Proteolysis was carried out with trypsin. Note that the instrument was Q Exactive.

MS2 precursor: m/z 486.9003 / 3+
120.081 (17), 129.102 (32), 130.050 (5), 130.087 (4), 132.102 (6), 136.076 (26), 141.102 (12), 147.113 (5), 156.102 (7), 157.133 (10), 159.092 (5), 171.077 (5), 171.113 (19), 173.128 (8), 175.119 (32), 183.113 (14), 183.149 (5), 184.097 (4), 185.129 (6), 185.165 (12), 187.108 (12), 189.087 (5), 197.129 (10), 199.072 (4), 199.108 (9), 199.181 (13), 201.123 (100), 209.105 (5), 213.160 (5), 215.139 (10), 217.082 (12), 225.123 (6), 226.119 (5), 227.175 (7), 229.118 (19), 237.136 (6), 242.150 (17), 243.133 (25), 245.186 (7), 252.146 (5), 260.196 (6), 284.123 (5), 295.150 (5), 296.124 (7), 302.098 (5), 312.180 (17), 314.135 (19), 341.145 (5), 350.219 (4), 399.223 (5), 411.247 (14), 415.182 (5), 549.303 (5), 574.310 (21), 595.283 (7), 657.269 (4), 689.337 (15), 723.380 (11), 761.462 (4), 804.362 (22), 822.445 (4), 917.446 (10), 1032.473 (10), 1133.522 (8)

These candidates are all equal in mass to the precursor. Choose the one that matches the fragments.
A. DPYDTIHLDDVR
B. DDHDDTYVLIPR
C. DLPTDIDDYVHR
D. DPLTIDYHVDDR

C

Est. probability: 0.99
Fragment assignments: 175.119 (y1+) | 312.180 (y2+) | 411.247 (y3+) | 574.310 (y4+) | 689.337 (y5+) | 804.362 (y6+) | 917.446 (y7+) | 1032.473 (y8+) | 1133.522 (y9+) | 229.118 (b2+) | 295.150 (y2-NH3+) | 201.123 (a2+) | 171.113 (int(PT-CO)) | 189.087 (int(TD-CO)) | 199.072 (int(TD-H2O)) | 199.108 (int(PT)) | 217.082 (int(TD)) | 237.136 (int(VH)) | 296.124 (int(PTD-H2O)) | 314.135 (int(PTD)) | 657.269 (int(PTDIDD)) | 136.076 (immonium Y)